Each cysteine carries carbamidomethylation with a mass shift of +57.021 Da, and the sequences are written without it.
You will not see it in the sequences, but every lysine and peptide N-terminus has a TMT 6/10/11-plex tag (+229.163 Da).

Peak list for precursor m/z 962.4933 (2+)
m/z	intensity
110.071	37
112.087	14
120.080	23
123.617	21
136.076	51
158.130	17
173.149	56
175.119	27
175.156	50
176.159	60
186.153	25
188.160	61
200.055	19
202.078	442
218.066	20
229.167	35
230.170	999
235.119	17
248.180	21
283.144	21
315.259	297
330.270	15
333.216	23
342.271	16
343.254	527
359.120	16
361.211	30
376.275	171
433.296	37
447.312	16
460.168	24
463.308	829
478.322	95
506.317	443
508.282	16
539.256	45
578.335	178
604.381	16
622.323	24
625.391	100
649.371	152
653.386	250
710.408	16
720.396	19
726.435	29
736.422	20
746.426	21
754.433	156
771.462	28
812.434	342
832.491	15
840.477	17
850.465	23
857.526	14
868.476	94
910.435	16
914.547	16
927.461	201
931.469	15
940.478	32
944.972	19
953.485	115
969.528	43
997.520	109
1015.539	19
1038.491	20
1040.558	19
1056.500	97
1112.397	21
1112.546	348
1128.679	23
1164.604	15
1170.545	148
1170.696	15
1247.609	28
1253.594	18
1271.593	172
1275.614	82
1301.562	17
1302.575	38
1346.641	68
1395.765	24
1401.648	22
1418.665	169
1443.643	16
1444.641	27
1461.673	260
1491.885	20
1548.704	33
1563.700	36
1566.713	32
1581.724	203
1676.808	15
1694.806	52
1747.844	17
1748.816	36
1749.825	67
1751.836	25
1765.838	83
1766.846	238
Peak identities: {"cleaved tag": 230.17, "y2": 463.31, "b1": 343.25, "b2": 506.32, "b7": 1112.55, "y5": 812.43, "a1": 315.26, "b10": 1461.67, "b3": 653.39, "y11": 1581.72, "y6": 927.46, "y3": 578.34, "y9": 1271.59, "y1": 376.28, "y10": 1418.67, "b4": 754.43, "y4": 649.37, "y8": 1170.55, "parent-H2O++": 953.49, "b6": 997.52, "a3": 625.39, "y7": 1056.50, "a2": 478.32, "b5": 868.48, "b8": 1275.61, "b9": 1346.64, "immonium Y": 136.08, "a6": 969.53, "b11": 1548.70, "a4": 726.44, "a8": 1247.61, "b10-NH3": 1444.64, "internal TNED": 460.17, "b5-H2O": 850.47, "immonium F": 120.08, "y10-NH3": 1401.65, "y7-H2O": 1038.49, "b4-H2O": 736.42, "y9-H2O": 1253.59, "a5": 840.48, "y6-NH3": 910.44, "internal NED": 359.12}
Top candidate: LYFTNEDYAN[Deamidated]SK
Probability correct: 0.99
Calculated monoisotopic mass: 1922.9668 Da | Precursor mass error: +2.7 ppm | Matched intensity: 76% | Backbone bonds with an ion: 11 of 11 | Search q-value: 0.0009 | Order not fixed by the main ion series: none

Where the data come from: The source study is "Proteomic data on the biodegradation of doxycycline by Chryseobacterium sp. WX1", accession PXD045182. Species: Chryseobacterium sp. P567. Experimental condition: strain: WX1; material: cells; time: 24 h; medium: doxycycline degradation medium. enzyme=trypsin. For these measurements the instrument was Orbitrap Exploris 480 and fragmentation was done by HCD.